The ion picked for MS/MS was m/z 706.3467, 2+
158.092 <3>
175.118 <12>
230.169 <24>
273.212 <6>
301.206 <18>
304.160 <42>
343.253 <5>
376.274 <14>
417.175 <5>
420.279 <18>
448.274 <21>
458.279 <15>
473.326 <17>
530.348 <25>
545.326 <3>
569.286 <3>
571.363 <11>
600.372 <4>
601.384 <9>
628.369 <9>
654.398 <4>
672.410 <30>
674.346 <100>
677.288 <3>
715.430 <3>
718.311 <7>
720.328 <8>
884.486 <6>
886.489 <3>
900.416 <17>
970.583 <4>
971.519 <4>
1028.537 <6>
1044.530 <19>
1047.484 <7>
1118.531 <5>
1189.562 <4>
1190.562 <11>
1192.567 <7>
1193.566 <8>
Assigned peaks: {"175.118": "y1 +R", "304.160": "y2 +E", "720.328": "y6", "301.206": "b1 +[+229.1629]-A", "448.274": "b2 +F", "545.326": "b3 +P", "158.092": "y1-NH3", "900.416": "y8-CH4SO", "1047.484": "y9-CH4SO", "674.346": "b4-H2O", "1044.530": "b8-CH4SO", "273.212": "a1", "420.279": "a2", "417.175": "internal PGFD", "230.169": "tag ion"}
Sequence: [+229.1629]-AFPM[+15.9949]PGFDER
Posterior probability: 0.99
Mods: a TMT 6/10/11-plex tag on the N-terminus and oxidation on M4 | Calculated mass: 1410.6805 Da | Error: -1.2 ppm | Matched intensity: 58% | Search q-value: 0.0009 | Protein match: Serine hydroxymethyltransferase (SHMT2, A0ABI7YGU1) | Position in protein: 823-832 | Neutral mass: 1410.679 Da

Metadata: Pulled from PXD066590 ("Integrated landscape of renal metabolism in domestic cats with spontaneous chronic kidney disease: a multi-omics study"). The sample under study is from Felis catus. Experimental condition: material: kidney cortex. Protease for the digest: trypsin. The data come from Orbitrap Fusion Lumos.